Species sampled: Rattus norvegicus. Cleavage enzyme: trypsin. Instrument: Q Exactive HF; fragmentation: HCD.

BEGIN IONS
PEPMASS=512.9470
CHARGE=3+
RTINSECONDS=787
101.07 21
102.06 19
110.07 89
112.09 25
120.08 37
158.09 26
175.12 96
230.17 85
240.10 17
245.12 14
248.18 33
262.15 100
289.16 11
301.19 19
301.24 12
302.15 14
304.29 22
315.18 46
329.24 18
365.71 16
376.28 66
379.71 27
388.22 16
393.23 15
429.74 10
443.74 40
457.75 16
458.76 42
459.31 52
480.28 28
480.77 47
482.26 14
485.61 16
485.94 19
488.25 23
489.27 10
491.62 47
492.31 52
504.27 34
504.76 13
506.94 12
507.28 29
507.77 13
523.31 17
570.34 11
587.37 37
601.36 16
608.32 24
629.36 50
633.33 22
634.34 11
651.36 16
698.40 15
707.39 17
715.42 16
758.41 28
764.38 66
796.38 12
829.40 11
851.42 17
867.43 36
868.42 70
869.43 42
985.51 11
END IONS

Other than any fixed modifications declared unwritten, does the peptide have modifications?
Yes, the peptide is modified: a TMT 6/10/11-plex tag on the N-terminus, oxidation on M7 and a TMT 6/10/11-plex tag on K8.

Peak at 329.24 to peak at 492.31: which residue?
Subtraction gives 163.07, which matches the residue mass of tyrosine (Y) (163.06).

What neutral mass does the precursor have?
Evaluating 3 × (m/z − 1.00728) gives 1535.819 Da.

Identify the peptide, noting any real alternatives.
1. (+229.16)-VYHEQQM(+15.99)K(+229.16) [0.99]

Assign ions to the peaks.
101.07 -> imm. Q, 102.06 -> imm. E, 110.07 -> imm. H, 230.17 -> intact tag, 301.24 -> a(1), 315.18 -> b(3)++, 329.24 -> b(1), 376.28 -> y(1), 379.71 -> b(4)++, 443.74 -> b(5)++, 459.31 -> y(2)-CH4SO, 491.62 -> parent-CH4SO+++, 492.31 -> b(2), 506.94 -> parent-H2O+++, 507.28 -> parent-NH3+++, 507.77 -> b(6)++, 523.31 -> y(2), 587.37 -> y(3)-CH4SO, 601.36 -> a(3), 629.36 -> b(3), 634.34 -> y(3)-NH3, 758.41 -> b(4), 869.43 -> b(5)-NH3